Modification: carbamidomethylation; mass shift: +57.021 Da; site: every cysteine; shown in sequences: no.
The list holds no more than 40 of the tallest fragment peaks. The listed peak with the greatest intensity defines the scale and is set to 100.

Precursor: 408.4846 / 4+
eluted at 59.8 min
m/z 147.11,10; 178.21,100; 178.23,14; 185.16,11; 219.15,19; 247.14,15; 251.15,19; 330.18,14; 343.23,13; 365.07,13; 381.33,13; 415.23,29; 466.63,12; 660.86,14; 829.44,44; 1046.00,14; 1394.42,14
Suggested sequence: K[GG]SIFVLPNDDLKK (90%)
Molecular formula: C74H123N19O22
Intensity explained: 26%
Protein match: Nucleosome-remodeling factor subunit BPTF (BPTF, Q12830)
Taxon: Homo sapiens
Neutral mass: 1629.909 Da
Peak identities: {"829.44": "y7", "415.23": "y7++", "330.18": "b2", "147.11": "y1"}

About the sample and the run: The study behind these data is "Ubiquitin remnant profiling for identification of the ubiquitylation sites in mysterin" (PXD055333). The sample was sourced from Homo sapiens. Experimental condition: strain: HEK293T; material: cells; extract: K-ε-GG ubiquitin remnant peptide enrichment. Proteolysis: trypsin. Run on Orbitrap Fusion Lumos, fragmented with HCD.